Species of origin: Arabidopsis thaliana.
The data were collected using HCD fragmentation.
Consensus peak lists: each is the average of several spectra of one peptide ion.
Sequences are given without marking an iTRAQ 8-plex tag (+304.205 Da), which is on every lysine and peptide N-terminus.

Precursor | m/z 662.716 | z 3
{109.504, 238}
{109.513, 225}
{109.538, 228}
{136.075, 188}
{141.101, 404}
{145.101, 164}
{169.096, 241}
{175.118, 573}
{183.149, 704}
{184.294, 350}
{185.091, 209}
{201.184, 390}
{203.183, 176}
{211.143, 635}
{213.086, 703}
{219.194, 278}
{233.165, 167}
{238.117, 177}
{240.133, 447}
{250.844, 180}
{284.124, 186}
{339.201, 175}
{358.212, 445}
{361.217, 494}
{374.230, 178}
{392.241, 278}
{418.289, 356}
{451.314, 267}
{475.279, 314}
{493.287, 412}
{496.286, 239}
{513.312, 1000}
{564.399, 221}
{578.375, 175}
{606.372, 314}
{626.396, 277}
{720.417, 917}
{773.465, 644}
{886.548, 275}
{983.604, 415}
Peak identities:
141.101  int. AP-CO
169.096  int. AP
175.118  y1
183.149  int. PL-CO
185.091  int. PD-CO
211.143  int. PL
213.086  int. PD
240.133  int. PAA
284.124  int. PDA
339.201  int. PAAV
358.212  int. PLF
392.241  b1
475.279  b2-H2O
493.287  b2
496.286  y5-NH3
513.312  y5
578.375  a3
606.372  b3
626.396  y6
720.417  b4
773.465  y7
886.548  y8
983.604  y9
ID: STLNPDAPLFIPAAVR (prob. 0.99)
Modified residues: only the fixed ones; Calculated monoisotopic mass: 1985.1253 Da; Share of listed intensity explained: 70%; Backbone bonds with an ion: 10 of 15